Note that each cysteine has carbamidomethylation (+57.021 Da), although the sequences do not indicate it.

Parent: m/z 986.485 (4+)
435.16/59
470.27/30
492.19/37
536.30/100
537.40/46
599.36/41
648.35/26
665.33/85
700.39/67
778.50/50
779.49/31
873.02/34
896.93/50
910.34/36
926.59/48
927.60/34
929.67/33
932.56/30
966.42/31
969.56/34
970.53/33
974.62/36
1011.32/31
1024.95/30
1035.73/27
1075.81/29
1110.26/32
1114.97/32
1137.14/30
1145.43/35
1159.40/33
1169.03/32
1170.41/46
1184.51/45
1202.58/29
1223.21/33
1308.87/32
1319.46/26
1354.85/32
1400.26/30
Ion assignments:
m/z 435.16: y3 +PYR
m/z 536.30: y4 +T
m/z 665.33: y5 +E
m/z 778.50: y6 +L
m/z 1075.81: y18++
m/z 470.27: b4
m/z 599.36: b5 +E
m/z 700.39: b6 +T
m/z 896.93: b17++
m/z 648.35: y5-NH3
m/z 926.59: b8 or y15++
m/z 537.40: y4 isotope
m/z 779.49: y6 isotope
ID: VCPIETPEGPNIGLINSLSVYAQTNEYGFLETPYR with an M+1 precursor
Estimated probability: 60%
Could also be: VCPIETPEGPN[Deamidated]IGLINSLSVYAQTNEYGFLETPYR, 10%; VCPIETPEGPNIGLIN[Deamidated]SLSVYAQTNEYGFLETPYR, 5%
Measured neutral mass: 3941.911 Da (M+1 peak)

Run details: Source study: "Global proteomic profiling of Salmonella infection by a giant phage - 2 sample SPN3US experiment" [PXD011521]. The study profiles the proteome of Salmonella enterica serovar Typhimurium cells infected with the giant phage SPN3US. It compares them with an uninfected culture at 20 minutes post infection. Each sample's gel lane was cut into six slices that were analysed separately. The peptides come from proteins digested with trypsin. Instrument = LTQ Orbitrap Velos. Low-resolution MS/MS; allow 0.5 m/z on fragment masses.